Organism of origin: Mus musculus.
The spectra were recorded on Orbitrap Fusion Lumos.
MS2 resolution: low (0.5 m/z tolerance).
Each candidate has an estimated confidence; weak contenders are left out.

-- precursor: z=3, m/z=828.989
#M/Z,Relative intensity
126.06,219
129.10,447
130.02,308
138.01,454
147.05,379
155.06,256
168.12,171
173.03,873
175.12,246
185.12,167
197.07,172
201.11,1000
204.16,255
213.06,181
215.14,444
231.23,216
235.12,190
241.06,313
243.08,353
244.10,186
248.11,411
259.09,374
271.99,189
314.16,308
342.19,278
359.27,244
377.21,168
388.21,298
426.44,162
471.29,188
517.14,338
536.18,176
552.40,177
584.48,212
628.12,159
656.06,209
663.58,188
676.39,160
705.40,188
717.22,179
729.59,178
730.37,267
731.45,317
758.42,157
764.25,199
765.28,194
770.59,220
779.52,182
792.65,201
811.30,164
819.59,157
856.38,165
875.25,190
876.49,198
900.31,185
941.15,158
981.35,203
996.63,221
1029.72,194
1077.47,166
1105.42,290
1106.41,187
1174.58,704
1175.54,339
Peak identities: 129.10 (y1-H2O); 147.05 (y1); 173.03 (a2); 201.11 (b2); 248.11 (y2); 314.16 (b3); 377.21 (y3); 656.06 (b11^2+); 705.40 (y11^2+); 730.37 (b12-H2O^2+); 764.25 (y6); 819.59 (y13^2+); 981.35 (b16-H2O^2+); 1077.47 (y9-H3PO4 or y17-H2O^2+)
ID: AELEEM(+15.99)EEVHPS(+79.97)DEEEEETK, 0.99
PTMs: oxidation on M6 and phosphorylation on S12 | Elemental formula: C97H150N23O49PS | Intensity explained: 29% | Bonds covered: 9 of 19 | Source protein: Microtubule-associated protein 1A (Map1a, Q9QYR6) | Order not shown by the fragments: A1-E2, E4-E7, E8-V9, H10-P11, S12-E14